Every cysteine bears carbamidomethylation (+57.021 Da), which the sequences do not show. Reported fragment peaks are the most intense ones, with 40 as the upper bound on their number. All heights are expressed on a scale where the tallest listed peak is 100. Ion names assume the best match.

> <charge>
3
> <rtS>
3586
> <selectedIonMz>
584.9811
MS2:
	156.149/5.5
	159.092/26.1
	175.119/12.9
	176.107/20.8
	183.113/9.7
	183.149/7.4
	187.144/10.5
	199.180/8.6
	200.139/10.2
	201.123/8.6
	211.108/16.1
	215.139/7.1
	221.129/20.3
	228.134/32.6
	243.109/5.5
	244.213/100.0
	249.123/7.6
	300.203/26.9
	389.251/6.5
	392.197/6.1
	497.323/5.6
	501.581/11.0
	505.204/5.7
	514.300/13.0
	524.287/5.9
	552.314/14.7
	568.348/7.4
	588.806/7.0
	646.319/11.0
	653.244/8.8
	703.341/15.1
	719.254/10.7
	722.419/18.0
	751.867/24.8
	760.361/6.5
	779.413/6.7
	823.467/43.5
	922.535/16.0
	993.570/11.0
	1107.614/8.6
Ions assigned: [(389.251, "y3"), (552.314, "y4"), (722.419, "y6"), (823.467, "y7"), (922.535, "y8"), (993.570, "y9"), (1107.614, "y10"), (228.134, "b2"), (646.319, "b6"), (760.361, "b7"), (211.108, "b2-NH3"), (200.139, "a2")]
Shortlist:
1. VQVDGFNAVTGIYNKK, 99%
PTMs: none | Elemental formula: C79H125N21O24 | Calculated monoisotopic mass: 1751.9206 Da | Backbone bonds with an ion: 8 of 15 | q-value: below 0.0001 | Protein: Phosphoglucomutase (PGM, O15820) | Location: 219-234 | Species: Entamoeba histolytica | Precursor neutral mass: 1751.921 Da | Stretches of unproven order: V1-Q2, V3-F6, G11-I12, N14-K16

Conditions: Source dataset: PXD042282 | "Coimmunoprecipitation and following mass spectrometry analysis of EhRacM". The sample was taken from Entamoeba histolytica HM-1:IMSS. Sample details: strain: HM-1:IMSS; material: trophozoites; genotype: empty vector (pEhEx-HA mock); treatment: DSP crosslinking; medium: BIS medium; extract: anti-HA co-immunoprecipitation eluate. enzyme=trypsin. The data come from Orbitrap Fusion Lumos.